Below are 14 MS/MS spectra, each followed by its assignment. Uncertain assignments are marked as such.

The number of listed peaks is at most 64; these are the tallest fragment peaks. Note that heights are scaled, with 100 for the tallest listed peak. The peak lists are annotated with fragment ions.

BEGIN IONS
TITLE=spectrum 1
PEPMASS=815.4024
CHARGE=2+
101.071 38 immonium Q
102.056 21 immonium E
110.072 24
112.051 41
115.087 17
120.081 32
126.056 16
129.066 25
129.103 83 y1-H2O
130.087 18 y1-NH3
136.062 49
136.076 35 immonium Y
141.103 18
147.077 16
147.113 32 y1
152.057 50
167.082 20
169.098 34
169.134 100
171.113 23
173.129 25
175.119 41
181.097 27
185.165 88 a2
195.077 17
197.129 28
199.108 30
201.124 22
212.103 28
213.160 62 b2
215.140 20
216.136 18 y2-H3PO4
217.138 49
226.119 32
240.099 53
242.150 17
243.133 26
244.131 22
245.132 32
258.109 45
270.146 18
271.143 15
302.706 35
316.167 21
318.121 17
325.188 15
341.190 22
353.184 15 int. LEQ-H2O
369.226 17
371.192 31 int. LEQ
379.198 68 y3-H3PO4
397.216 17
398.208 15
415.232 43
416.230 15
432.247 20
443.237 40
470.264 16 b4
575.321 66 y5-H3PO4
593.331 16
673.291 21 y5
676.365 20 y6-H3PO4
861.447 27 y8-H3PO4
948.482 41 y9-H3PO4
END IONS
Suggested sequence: VLEQLSGQTPVYS[Phospho]K via the M+1 peak
Posterior probability: 75%
Next best: VLEQLSGQT[Phospho]PVYSK via the M+1 peak (15%)
Localization is not certain.

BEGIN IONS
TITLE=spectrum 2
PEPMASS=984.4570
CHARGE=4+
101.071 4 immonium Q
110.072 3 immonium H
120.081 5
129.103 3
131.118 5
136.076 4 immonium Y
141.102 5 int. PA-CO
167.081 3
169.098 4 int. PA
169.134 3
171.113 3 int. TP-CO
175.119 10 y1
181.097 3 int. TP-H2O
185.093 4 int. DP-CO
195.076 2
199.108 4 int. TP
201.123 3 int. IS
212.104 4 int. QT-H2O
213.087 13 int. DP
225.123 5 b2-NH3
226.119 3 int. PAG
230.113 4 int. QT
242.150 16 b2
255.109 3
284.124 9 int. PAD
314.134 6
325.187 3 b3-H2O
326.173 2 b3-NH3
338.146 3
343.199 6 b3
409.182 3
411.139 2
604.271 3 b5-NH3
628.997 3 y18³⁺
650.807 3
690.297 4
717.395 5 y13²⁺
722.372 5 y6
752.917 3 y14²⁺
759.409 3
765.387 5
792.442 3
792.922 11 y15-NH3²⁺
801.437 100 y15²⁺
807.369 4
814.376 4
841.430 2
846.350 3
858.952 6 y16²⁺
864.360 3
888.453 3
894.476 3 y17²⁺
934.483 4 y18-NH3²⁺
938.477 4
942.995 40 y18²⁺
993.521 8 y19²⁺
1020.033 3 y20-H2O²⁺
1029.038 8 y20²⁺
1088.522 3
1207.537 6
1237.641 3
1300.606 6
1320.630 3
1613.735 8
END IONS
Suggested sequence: IQTYDNQTQS[Phospho]GTSTSGQATPADPAGGQISLRPAQHNR via the M+1 peak
Posterior probability: 15%
Next best: IQTYDNQTQSGTS[Phospho]TSGQATPADPAGGQISLRPAQHNR via the M+1 peak (15%); IQTYDNQTQSGTSTS[Phospho]GQATPADPAGGQISLRPAQHNR via the M+1 peak (15%); IQTYDNQT[Phospho]QSGTSTSGQATPADPAGGQISLRPAQHNR via the M+1 peak (10%); something unlisted (45%)
Localization is not certain.

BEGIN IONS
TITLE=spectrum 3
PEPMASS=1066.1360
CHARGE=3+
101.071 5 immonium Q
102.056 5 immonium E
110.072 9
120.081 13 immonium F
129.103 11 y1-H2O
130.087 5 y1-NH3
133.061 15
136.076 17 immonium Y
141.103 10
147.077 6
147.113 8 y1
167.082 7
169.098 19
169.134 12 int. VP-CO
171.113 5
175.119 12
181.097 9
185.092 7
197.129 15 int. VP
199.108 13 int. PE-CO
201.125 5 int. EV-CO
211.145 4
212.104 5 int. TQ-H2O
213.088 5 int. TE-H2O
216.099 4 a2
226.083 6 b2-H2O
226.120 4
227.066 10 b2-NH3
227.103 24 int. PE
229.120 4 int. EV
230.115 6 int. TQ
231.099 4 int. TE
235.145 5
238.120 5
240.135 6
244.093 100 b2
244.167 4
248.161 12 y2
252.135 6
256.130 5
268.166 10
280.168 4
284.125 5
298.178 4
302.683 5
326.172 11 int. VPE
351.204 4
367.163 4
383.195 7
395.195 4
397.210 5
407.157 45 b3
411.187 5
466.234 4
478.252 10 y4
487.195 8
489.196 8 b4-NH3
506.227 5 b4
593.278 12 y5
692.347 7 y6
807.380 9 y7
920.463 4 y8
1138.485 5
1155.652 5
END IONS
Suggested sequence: DQYVPEVSALDFTQNSES[Phospho]GQLDVDTETK via the M+1 peak
Posterior probability: 35%
Next best: DQYVPEVS[Phospho]ALDFTQNSESGQLDVDTETK via the M+1 peak (30%); DQYVPEVSALDFTQNS[Phospho]ESGQLDVDTETK via the M+1 peak (15%); DQYVPEVSALDFT[Phospho]QNSESGQLDVDTETK via the M+1 peak (5%)
Localization is not certain.

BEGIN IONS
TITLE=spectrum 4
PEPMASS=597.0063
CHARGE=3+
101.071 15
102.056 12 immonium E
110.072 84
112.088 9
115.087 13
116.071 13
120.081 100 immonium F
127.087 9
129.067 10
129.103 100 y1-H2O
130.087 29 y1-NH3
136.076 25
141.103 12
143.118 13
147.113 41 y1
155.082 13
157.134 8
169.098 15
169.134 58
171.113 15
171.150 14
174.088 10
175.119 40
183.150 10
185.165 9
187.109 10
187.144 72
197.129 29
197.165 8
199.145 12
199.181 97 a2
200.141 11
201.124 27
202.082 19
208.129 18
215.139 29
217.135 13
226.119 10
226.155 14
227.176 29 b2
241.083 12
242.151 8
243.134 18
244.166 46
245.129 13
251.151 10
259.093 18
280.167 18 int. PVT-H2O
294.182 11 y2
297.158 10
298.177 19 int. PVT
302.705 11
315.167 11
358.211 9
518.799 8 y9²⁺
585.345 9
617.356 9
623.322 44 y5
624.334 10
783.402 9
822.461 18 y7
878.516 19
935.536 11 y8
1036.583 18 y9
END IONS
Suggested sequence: IIEEAPVTIAKPMTFK via the M+1 peak
Posterior probability: 90%

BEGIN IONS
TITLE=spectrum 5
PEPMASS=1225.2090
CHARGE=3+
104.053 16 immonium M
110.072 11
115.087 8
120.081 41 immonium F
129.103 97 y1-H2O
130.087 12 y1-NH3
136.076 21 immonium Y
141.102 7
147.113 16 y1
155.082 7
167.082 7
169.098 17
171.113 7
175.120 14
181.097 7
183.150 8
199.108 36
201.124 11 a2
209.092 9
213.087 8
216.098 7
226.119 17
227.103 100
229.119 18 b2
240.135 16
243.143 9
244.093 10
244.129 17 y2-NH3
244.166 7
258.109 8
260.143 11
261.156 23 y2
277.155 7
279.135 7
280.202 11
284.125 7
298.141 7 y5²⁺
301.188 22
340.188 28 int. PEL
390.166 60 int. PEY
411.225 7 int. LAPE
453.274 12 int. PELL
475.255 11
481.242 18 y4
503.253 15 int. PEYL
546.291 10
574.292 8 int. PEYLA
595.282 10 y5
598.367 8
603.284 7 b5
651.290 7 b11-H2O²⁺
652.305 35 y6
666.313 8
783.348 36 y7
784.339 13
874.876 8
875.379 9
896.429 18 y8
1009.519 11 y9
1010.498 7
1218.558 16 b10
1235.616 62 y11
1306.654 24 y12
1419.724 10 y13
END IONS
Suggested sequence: LDMKDEDRTNTFC[Carbamidomethyl]GT[Phospho]PEYLAPELLMGNGYNK via the M+1 peak
Posterior probability: 55%
Next best: LDMKDEDRTNT[Phospho]FC[Carbamidomethyl]GTPEYLAPELLMGNGYNK via the M+1 peak (25%); LDMKDEDRT[Phospho]NTFC[Carbamidomethyl]GTPEYLAPELLMGNGYNK via the M+1 peak (5%); something unlisted (15%)
Localization is not certain.

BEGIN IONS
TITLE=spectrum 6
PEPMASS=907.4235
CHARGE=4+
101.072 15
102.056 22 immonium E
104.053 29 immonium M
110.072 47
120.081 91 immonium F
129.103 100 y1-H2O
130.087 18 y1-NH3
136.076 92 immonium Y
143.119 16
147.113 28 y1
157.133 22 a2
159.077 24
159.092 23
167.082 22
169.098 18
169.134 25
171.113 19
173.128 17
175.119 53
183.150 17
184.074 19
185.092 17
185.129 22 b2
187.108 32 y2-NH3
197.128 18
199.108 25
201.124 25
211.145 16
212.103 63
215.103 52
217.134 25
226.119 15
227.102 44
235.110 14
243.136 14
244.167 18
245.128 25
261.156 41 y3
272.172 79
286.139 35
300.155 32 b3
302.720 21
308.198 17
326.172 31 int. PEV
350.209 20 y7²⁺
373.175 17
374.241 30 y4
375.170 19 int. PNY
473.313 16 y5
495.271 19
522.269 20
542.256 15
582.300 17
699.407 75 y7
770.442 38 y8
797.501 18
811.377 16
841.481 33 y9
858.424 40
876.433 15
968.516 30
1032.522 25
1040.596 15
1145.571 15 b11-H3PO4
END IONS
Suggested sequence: IADFGLS[Phospho]NIMTDGNFLKTSC[Carbamidomethyl]GSPNYAAPEVIGGK via the M+2 peak
Posterior probability: 25%
Next best: IADFGLSNIMTDGNFLKTSC[Carbamidomethyl]GS[Phospho]PNYAAPEVIGGK via the M+2 peak (20%); IADFGLSNIMTDGNFLKTSC[Carbamidomethyl]GSPNY[Phospho]AAPEVIGGK via the M+2 peak (15%); IADFGLSNIMTDGNFLKTS[Phospho]C[Carbamidomethyl]GSPNYAAPEVIGGK via the M+2 peak (10%); something unlisted (30%)
Localization is not certain.

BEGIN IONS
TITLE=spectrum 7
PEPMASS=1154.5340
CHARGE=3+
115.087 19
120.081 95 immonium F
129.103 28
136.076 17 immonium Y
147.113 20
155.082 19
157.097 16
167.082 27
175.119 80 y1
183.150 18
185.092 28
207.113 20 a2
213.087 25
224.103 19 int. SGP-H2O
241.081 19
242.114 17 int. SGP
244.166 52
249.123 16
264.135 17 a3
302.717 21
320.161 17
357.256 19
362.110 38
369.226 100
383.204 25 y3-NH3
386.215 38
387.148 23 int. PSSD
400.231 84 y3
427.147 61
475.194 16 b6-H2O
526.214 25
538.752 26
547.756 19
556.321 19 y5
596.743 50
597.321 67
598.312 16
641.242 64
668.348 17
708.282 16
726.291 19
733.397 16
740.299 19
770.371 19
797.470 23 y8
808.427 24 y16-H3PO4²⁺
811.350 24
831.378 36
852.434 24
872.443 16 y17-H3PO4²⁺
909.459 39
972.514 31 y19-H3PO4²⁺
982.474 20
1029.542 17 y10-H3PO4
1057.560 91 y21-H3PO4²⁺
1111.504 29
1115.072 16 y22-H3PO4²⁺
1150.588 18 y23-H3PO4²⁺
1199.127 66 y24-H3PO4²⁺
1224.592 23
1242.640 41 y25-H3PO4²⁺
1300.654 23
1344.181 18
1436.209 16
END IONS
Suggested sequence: FSGGSGPSSDSPADGLSLQSTAGNRYS[Phospho]AGLGVPQR via the M+1 peak
Posterior probability: 70%
Next best: FSGGSGPSSDSPADGLSLQS[Phospho]TAGNRYSAGLGVPQR via the M+1 peak (10%); FSGGSGPSSDSPADGLSLQST[Phospho]AGNRYSAGLGVPQR via the M+1 peak (5%)
Localization is not certain.

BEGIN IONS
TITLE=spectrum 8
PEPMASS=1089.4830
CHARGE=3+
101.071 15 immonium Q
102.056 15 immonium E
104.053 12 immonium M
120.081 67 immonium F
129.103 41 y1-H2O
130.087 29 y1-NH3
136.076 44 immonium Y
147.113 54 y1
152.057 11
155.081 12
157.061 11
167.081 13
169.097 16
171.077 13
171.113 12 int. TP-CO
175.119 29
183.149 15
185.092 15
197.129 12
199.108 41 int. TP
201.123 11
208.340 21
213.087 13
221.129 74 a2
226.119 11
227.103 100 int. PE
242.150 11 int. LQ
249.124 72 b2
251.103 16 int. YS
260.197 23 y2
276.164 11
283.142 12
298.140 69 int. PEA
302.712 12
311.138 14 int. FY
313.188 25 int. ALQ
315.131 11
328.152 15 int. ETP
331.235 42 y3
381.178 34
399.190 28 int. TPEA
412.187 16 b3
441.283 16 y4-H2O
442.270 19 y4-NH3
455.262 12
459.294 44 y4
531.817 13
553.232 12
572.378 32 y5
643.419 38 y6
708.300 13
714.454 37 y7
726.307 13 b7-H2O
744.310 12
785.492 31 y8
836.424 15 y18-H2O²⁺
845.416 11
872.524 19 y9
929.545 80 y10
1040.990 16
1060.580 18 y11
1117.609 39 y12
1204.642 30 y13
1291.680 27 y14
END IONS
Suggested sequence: TFYSSSAFSP[Oxidation]S[Phospho]SETPEATSSGMGSAAALQALK via the M+2 peak
Posterior probability: 45%
Next best: TFYSSSAFSPS[Phospho]SETP[Oxidation]EATSSGMGSAAALQALK via the M+2 peak (30%); TFYSSSAFS[Phospho]PSSETPEATSSGM[Oxidation]GSAAALQALK via the M+2 peak (5%); TFYSSSAFSPSSETPEATS[Phospho]SGM[Oxidation]GSAAALQALK via the M+2 peak (5%)
Localization is not certain.

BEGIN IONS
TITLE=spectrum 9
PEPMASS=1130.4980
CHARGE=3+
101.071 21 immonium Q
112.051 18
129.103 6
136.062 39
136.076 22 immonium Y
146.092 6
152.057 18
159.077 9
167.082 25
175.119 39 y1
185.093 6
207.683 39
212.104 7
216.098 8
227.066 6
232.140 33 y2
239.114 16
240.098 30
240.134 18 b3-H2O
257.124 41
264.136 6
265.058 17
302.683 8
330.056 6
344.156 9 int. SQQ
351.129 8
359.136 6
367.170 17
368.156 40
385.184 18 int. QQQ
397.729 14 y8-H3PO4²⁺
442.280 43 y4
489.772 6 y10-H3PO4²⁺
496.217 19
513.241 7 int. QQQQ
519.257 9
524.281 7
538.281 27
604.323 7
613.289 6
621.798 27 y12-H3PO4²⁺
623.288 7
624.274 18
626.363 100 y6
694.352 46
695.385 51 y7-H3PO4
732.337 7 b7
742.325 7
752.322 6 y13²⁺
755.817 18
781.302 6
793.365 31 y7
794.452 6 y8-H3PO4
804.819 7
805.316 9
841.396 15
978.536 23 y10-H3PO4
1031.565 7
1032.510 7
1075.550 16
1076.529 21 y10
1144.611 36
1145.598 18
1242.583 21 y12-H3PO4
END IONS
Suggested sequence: GSISQQMQQQQQQQQQYPS[Phospho]PSVS[Phospho]PSPLGR via the M+2 peak
Posterior probability: 40%
Next best: GSISQQMQ[Deamidated]QQQQQQQQYPS[Phospho]PSVS[Phospho]PSPLGR via the M+1 peak (5%); GSISQQMQQ[Deamidated]QQQQQQQYPS[Phospho]PSVS[Phospho]PSPLGR via the M+1 peak (5%); GSISQQMQQQQ[Deamidated]QQQQQYPS[Phospho]PSVS[Phospho]PSPLGR via the M+1 peak (5%); something unlisted (45%)
Either deamidation, or the instrument picked a heavier isotope.

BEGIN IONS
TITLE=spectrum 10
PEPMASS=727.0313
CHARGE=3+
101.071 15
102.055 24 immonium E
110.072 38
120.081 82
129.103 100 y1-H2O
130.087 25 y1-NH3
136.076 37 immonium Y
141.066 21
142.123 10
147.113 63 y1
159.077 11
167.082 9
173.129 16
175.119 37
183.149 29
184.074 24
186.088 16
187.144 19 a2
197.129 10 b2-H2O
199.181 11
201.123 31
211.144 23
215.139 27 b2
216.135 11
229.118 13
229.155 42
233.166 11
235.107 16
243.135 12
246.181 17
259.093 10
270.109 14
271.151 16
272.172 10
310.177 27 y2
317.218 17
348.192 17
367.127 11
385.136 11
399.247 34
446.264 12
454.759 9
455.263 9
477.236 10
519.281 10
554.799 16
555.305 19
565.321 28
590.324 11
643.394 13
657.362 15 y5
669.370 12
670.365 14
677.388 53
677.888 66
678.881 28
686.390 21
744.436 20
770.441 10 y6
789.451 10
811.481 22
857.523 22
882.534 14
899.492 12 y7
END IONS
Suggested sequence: LTSKPS[Phospho]NEDLLEIYALYK via the M+2 peak
Posterior probability: 50%
Next best: LTS[Phospho]KPSNEDLLEIYALYK via the M+2 peak (30%); something unlisted (20%)
Localization is not certain.

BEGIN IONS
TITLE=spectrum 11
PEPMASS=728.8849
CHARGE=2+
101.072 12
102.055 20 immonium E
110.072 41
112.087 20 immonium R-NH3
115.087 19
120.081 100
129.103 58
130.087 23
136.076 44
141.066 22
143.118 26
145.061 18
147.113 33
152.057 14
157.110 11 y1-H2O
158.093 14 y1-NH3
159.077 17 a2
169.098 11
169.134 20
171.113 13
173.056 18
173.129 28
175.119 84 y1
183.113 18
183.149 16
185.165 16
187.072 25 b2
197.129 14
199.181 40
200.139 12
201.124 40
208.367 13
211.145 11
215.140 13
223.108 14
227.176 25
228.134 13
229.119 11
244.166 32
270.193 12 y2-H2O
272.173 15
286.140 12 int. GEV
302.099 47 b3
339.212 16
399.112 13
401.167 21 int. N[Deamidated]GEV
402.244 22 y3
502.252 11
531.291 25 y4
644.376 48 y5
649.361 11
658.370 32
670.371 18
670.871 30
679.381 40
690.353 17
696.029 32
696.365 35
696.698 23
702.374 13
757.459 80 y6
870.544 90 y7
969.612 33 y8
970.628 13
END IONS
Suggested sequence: ADN[Deamidated]GEVILLENLR
Posterior probability: 99%

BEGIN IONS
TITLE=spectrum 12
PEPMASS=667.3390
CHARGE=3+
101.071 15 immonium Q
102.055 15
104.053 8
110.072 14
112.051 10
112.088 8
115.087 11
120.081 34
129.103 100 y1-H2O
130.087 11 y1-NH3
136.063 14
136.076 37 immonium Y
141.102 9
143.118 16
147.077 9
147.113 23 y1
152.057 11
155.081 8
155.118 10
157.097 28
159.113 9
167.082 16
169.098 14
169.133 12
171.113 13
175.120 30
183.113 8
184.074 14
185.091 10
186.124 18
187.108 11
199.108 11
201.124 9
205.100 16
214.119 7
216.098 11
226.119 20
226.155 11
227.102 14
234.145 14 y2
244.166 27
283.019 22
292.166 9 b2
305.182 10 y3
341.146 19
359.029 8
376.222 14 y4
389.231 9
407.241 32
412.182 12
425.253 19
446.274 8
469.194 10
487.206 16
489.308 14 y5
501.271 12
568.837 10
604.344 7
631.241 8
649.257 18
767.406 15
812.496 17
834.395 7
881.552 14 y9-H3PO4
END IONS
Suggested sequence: YKPQDATTNPS[Phospho]LILAASK via the M+2 peak
Posterior probability: 65%
Next best: YKPQDATT[Phospho]NPSLILAASK via the M+2 peak (15%); YKPQDAT[Phospho]TNPSLILAASK via the M+2 peak (5%)
Localization is not certain.

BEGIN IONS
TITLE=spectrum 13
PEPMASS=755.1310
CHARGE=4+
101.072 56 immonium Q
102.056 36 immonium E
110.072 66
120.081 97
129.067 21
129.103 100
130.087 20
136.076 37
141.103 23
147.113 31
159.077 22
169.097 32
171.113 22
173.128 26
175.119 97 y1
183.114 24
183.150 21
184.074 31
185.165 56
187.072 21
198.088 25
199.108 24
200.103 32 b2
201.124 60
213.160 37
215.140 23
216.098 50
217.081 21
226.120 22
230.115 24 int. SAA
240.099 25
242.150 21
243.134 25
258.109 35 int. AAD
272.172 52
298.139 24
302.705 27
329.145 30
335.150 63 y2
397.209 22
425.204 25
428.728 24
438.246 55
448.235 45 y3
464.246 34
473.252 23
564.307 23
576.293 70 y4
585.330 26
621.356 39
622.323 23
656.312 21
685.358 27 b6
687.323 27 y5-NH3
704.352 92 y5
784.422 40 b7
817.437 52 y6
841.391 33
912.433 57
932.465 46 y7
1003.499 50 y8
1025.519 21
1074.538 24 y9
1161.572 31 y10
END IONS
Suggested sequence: AQKDELVLSGNSLEGVSQSAADIQQIC[Carbamidomethyl]R via the M+1 peak
Posterior probability: 85%
Next best: something unlisted (15%)

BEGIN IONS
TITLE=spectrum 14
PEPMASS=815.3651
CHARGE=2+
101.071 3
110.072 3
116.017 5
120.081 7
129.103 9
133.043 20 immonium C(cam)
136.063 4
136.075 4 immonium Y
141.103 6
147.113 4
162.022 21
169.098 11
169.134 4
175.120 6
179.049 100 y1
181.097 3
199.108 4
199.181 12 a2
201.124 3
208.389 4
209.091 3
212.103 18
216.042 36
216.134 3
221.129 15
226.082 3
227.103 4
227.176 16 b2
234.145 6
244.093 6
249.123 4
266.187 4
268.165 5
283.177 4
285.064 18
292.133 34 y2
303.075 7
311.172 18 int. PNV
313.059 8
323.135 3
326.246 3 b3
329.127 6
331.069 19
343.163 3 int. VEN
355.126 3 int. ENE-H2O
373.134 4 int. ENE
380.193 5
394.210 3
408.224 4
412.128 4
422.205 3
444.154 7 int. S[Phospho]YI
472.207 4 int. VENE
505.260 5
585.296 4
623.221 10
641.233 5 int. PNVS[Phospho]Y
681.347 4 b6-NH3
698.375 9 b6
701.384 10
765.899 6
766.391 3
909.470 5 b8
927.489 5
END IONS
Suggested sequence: ILVENEPNVS[Phospho]YIC[Carbamidomethyl]
Posterior probability: 95%

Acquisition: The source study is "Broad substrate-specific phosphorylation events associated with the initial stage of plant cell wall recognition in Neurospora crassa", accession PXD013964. The sample originates from Neurospora crassa. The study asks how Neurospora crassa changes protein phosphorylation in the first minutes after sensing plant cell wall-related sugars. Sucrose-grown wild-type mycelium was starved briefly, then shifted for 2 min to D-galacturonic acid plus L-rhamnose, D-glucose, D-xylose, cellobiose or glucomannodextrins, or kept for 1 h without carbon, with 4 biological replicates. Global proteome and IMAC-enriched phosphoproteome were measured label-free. Digestion enzyme: trypsin. The instrument in this experiment was Q Exactive.